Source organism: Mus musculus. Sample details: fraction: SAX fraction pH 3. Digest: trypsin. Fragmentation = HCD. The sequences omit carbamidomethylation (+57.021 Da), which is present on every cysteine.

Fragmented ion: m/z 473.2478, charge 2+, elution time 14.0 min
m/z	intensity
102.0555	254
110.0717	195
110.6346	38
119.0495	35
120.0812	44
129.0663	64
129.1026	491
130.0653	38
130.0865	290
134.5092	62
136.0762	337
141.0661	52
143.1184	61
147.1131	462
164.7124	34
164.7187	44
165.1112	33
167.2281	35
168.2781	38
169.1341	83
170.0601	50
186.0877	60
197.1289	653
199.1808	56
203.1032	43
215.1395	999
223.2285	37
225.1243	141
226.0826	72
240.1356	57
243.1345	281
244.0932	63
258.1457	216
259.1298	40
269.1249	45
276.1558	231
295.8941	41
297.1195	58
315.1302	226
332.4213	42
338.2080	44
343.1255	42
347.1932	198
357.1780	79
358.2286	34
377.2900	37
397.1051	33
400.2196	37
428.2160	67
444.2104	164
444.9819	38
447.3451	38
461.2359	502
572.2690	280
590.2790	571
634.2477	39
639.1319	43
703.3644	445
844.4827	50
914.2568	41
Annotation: [(147.1131, "y1"), (276.1558, "y2"), (347.1932, "y3"), (461.2359, "y4"), (590.2790, "y5"), (703.3644, "y6"), (243.1345, "b2"), (129.1026, "y1-H2O"), (130.0865, "y1-NH3"), (258.1457, "y2-H2O"), (259.1298, "y2-NH3"), (444.2104, "y4-NH3"), (572.2690, "y5-H2O"), (225.1243, "b2-H2O"), (338.2080, "b3-H2O"), (102.0555, "a1"), (215.1395, "a2"), (186.0877, "int NA"), (226.0826, "int EN-H2O"), (244.0932, "int EN"), (297.1195, "int ENA-H2O"), (315.1302, "int ENA"), (357.1780, "int LEN"), (428.2160, "int LENA")]
First choice: ELLENAEK (very likely, 85%) / EIIENAEK (long shot, 10%)
Leucine and isoleucine cannot be told apart here.
Modifications: none; Calculated monoisotopic mass: 944.4815 Da; Share of listed intensity explained: 70%; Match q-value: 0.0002; Measured neutral mass: 944.481 Da; Residues whose order the peaks leave open: E1-L2